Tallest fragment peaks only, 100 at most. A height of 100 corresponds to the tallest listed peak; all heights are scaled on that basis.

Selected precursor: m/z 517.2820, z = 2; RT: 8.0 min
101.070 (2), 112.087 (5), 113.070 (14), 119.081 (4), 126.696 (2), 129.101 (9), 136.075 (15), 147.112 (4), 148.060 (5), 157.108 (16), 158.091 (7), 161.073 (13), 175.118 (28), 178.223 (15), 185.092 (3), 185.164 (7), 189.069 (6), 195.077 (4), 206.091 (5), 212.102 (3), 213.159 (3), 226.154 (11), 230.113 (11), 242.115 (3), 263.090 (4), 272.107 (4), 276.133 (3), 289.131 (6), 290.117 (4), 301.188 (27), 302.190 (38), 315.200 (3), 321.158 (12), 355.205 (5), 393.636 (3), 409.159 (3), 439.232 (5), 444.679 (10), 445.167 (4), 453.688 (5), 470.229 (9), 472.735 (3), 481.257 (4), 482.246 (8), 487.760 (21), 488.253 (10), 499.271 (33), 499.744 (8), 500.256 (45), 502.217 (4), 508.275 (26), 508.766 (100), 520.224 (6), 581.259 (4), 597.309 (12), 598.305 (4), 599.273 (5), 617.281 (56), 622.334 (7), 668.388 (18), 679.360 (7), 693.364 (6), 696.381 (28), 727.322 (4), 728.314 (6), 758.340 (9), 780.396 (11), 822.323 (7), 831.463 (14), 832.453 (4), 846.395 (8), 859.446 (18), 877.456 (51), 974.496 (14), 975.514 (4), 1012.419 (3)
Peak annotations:
* 112.09 = imm(R-NH3)
* 136.08 = imm(Y)
* 157.11 = y1-H2O
* 158.09 = y1-NH3
* 175.12 = y1
* 212.10 = internal-SAA-H2O
* 230.11 = internal-SAA
* 321.16 = y2-NH3
* 439.23 = y9++
* 508.28 = prec-H2O++
* 508.77 = prec-NH3++
* 597.31 = b7
* 622.33 = y6
* 668.39 = a8
* 679.36 = b8-NH3
* 693.36 = y7
* 696.38 = b8
* 780.40 = y8
* 859.45 = b9
* 877.46 = y9
Candidate peptides:
  RPSAAGGVYR: 0.99
Modified residues: none | Chemical formula: C44H72N16O13 | Calculated monoisotopic mass: 1032.5465 Da | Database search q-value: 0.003 | Neutral mass: 1032.549 Da | Order not fixed by the main ion series: A5-G7

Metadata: Material from Pyropia haitanensis was analysed. Experimental condition: material: thalli; treatment: desiccation to 5% relative water content. Digested with trypsin. Fragmentation by HCD; spectra measured on Orbitrap Fusion Lumos.